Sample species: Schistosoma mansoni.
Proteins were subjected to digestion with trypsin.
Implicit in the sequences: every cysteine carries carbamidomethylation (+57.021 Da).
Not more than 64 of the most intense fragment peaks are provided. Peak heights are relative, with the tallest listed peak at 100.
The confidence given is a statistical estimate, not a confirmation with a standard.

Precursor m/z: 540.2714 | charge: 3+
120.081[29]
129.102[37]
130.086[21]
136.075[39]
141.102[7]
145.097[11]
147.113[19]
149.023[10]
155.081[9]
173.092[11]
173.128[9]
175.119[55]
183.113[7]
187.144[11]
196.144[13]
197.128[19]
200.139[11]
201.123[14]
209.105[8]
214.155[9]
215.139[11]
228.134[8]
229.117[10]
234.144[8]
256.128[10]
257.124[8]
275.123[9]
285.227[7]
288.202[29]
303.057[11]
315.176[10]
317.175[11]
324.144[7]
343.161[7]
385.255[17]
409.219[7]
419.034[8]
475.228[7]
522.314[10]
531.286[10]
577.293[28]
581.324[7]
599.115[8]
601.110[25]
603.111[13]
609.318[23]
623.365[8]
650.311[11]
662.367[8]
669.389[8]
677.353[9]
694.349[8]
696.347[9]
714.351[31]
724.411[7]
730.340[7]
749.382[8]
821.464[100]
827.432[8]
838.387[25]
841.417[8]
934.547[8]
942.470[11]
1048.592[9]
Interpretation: KYEPTWHCIIGSK
Reliability: fair
Peak labels: 129.102 is y1-H2O; 130.086 is y1-NH3; 136.075 is imm. Y; 147.113 is y1; 234.144 is y2; 677.353 is y6